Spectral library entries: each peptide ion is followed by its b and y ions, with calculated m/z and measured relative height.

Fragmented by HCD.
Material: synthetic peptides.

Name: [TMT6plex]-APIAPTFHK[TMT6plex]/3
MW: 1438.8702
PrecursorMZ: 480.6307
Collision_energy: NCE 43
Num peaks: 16
257.171 659 y(2)++
301.207 999 b(1)
330.705 80 y(3)++
376.276 939 y(1)
381.229 30 y(4)++
398.260 250 b(2)
429.755 30 y(5)++
465.274 10 y(6)++
511.344 549 b(3)
513.335 410 y(2)
582.381 500 b(4)
660.403 90 y(3)
679.434 10 b(5)
761.451 40 y(4)
780.482 40 b(6)
858.503 30 y(5)

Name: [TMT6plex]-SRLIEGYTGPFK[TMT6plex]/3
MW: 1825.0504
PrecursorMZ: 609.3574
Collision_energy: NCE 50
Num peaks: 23
237.155 610 b(2)++
293.697 78 b(3)++
310.702 65 y(3)++
317.202 234 b(1)
350.239 52 b(4)++
376.276 999 y(1)
414.761 221 b(5)++
443.271 221 b(6)++
473.303 260 b(2)
523.344 960 y(2)
524.803 65 b(7)++
575.327 26 b(8)++
586.387 91 b(3)
603.838 39 b(9)++
620.397 221 y(3)
677.418 234 y(4)
699.471 52 b(4)
778.466 52 y(5)
828.514 169 b(5)
885.536 182 b(6)
1048.599 39 b(7)
1149.646 26 b(8)
1206.668 26 b(9)

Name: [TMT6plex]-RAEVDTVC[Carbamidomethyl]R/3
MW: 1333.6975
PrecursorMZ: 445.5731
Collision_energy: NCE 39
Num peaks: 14
175.119 500 y(1)
193.639 150 b(1)++
293.679 350 b(3)++
335.150 230 y(2)
343.213 70 b(4)++
400.727 999 b(5)++
434.218 260 y(3)
451.251 480 b(6)++
500.785 160 b(7)++
535.266 589 y(4)
650.293 340 y(5)
749.361 130 y(6)
800.446 70 b(5)
901.494 40 b(6)

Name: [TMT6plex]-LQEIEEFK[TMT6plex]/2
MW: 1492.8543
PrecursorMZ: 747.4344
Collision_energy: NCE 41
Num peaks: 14
343.254 669 b(1)
376.276 430 y(1)
471.313 559 b(2)
523.344 480 y(2)
600.355 999 b(3)
652.387 300 y(3)
713.440 290 b(4)
781.429 300 y(4)
842.482 410 b(5)
894.513 210 y(5)
971.525 320 b(6)
1023.556 110 y(6)
1118.593 80 b(7)
1151.615 110 y(7)

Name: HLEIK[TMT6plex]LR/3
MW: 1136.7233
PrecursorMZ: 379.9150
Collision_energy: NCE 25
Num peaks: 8
175.119 170 y(1)
251.150 160 b(2)
288.203 10 y(2)
379.776 150 y(4)++
425.771 90 b(5)++
444.297 649 y(5)++
482.313 50 b(6)++
500.839 999 y(6)++

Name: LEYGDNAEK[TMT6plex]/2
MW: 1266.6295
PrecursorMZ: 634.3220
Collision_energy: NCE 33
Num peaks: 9
243.134 699 b(2)
376.276 879 y(1)
505.318 999 y(2)
513.259 70 y(7)++
576.355 529 y(3)
690.398 380 y(4)
805.425 110 y(5)
862.447 759 y(6)
1025.510 380 y(7)

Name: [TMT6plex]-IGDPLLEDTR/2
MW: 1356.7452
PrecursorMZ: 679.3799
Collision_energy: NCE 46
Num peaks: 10
175.119 330 y(1)
276.167 999 y(2)
343.254 120 b(1)
391.194 40 y(3)
400.276 90 b(2)
515.303 460 b(3)
612.355 70 b(4)
633.320 10 y(5)
725.440 50 b(5)
843.457 100 y(7)

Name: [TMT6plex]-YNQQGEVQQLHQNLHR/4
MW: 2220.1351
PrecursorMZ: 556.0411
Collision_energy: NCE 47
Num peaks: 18
175.119 500 y(1)
312.178 200 y(2)
334.185 30 y(5)++
393.234 999 b(1)
402.715 160 y(6)++
425.262 100 y(3)
459.257 20 y(7)++
507.276 609 b(2)
523.286 30 y(8)++
539.305 170 y(4)
635.335 170 b(3)
667.363 220 y(5)
763.394 20 b(4)
804.422 250 y(6)
820.415 20 b(5)
917.506 110 y(7)
1045.565 50 y(8)
1173.624 20 y(9)

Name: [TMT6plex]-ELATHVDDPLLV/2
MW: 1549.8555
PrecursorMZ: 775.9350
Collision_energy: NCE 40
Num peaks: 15
231.170 90 y(2)
344.254 10 y(3)
359.213 80 b(1)
440.758 110 b(6)++
472.297 110 b(2)
498.272 330 b(7)++
543.334 270 b(3)
555.785 999 b(8)++
604.311 240 b(9)++
644.382 659 b(4)
660.854 100 b(10)++
781.441 170 b(5)
880.509 30 b(6)
995.536 50 b(7)
1110.563 80 b(8)

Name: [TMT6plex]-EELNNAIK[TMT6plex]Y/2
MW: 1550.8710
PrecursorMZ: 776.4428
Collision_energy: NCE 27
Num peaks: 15
359.213 250 b(1)
488.255 340 b(2)
539.339 480 y(2)
601.339 220 b(3)
652.423 260 y(3)
685.906 999 b(8)++
715.382 220 b(4)
723.460 200 y(4)
829.425 290 b(5)
837.503 160 y(5)
900.462 500 b(6)
951.546 350 y(6)
1013.547 450 b(7)
1064.630 300 y(7)
1193.673 290 y(8)